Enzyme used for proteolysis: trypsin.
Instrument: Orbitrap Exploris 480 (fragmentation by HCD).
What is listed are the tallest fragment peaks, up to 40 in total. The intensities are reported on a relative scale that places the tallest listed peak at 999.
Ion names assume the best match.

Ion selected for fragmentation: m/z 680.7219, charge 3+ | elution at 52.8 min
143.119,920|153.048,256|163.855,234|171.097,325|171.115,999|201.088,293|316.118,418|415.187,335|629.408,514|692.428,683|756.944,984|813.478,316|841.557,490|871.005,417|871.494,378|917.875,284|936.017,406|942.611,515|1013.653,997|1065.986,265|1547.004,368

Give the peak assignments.
a2 143.119, b2 171.115, int AE 201.088, int AED 316.118, b4 415.187, y5 629.408, y13(2+) 692.428, y14(2+) 756.944, y15(2+) 813.478, y7 841.557, y16(2+) 871.005, y8 942.611, y9 1013.653

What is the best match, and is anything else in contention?
  VAEDIEGEALATLVVNKLR [0.99]

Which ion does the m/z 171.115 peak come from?
m/z 171.115, ion b2, the first 2 residues (VA), charge 1+.